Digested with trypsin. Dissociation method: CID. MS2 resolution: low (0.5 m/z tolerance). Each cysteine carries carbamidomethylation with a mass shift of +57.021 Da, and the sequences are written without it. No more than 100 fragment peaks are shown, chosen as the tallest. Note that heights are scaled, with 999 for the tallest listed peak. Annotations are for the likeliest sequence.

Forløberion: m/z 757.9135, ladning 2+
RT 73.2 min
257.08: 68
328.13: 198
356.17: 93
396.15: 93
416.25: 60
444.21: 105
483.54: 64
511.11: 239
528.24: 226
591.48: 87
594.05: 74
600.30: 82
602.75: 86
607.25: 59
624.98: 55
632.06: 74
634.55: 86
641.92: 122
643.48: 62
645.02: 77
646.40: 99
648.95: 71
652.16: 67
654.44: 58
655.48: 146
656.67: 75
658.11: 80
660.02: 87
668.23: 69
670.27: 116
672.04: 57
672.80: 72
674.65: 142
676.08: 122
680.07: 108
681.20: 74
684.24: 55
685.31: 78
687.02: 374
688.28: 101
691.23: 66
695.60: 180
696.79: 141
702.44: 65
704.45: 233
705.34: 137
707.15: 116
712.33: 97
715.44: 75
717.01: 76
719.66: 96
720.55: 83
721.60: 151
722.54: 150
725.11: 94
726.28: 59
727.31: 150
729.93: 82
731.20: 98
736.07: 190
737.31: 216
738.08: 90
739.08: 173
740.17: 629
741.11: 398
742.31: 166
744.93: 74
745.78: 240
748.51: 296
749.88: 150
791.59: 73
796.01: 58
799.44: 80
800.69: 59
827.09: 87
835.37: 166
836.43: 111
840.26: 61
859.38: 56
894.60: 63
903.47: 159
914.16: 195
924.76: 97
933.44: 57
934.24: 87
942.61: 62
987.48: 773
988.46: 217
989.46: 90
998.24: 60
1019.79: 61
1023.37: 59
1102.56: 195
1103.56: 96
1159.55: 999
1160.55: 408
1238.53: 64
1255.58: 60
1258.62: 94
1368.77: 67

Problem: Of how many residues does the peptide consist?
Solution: A total of 15 residues.

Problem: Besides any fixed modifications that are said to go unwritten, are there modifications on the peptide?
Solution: Modifications to report: none.

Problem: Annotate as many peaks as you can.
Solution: 444.21 = y4; 704.45 = y6 +LF; 987.48 = y9 +PDA; 1102.56 = y10 +D; 1159.55 = y11 +G; 1258.62 = y12 +V; 687.02 = y13(2+) +N; 257.08 = b3 +AAN; 356.17 = b4 +V; 528.24 = b6 +GD; 740.17 = b8 +PD; 1255.58 = b13; 1368.77 = b14 +L; 396.15 = b5-NH3; 511.11 = b6-NH3; 607.25 = b7-H2O; 1238.53 = b13-NH3; 328.13 = a4; 705.34 = y6 iso1; 988.46 = y9 iso1; 1103.56 = y10 iso1; 1160.55 = y11 iso1

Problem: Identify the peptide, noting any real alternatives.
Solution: AANVGDPDALFLALK
Confidence: confident

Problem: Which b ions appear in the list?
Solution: b3, b4, b6, b8, b13 and b14.

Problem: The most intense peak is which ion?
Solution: The annotation at m/z 1159.55 is y11, which stands for the last 11 residues (GDPDALFLALK), charge 1+.